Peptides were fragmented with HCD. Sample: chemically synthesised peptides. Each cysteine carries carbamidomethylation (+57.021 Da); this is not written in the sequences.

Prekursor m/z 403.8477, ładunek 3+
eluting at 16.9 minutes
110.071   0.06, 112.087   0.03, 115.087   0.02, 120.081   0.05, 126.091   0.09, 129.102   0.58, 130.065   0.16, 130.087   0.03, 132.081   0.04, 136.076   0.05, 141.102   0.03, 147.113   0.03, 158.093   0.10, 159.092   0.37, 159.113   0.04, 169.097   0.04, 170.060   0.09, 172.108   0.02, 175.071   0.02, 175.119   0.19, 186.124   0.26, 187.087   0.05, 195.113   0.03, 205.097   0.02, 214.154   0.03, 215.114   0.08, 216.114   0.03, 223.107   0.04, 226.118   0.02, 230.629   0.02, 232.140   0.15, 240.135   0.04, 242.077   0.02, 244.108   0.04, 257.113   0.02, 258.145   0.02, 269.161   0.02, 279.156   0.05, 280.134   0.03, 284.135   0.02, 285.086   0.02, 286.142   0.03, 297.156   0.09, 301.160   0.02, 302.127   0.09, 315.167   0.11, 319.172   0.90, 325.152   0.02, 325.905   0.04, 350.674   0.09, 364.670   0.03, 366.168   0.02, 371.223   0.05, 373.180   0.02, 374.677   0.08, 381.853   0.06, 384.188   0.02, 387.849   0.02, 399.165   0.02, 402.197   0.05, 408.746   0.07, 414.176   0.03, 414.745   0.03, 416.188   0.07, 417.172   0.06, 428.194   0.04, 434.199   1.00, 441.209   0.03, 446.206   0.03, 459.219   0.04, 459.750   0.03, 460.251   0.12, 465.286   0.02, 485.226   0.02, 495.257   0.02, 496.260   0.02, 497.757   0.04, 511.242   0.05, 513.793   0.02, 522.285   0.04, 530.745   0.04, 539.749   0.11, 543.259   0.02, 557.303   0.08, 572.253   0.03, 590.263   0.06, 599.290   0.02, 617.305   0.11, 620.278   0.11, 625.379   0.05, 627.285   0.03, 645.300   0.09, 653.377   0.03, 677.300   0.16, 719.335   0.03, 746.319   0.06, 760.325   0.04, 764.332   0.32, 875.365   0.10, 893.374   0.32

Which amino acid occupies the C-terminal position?
Arginine [R].

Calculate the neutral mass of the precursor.
It is 1208.521 Da, since (m/z − 1.00728) × 3 gives that value.

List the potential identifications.
#1 MGKESGWDSGR (confidence 0.99)

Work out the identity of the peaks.
112.09 (Imm-R-NH3), 158.09 (y1-NH3), 159.09 (Imm-W), 175.12 (y1), 186.12 (internal-GK), 215.11 (y2-NH3), 216.11 (internal-GW-CO), 232.14 (y2), 240.14 (internal-KE-H2O), 244.11 (internal-GW), 258.15 (internal-KE), 297.16 (internal-GKE-H2O), 301.16 (y3-H2O), 302.13 (y5-NH3++), 315.17 (internal-GKE), 319.17 (y3), 402.20 (internal-GKES), 416.19 (y4-H2O), 417.17 (y4-NH3), 428.19 (b4-H2O), 434.20 (y4), 446.21 (b4), 511.24 (y9++), 530.75 (y10-H2O++), 539.75 (y10++), 572.25 (b6-H2O), 590.26 (b6), 620.28 (y5), 677.30 (y6), 746.32 (y7-H2O), 764.33 (y7), 875.37 (y8-H2O), 893.37 (y8)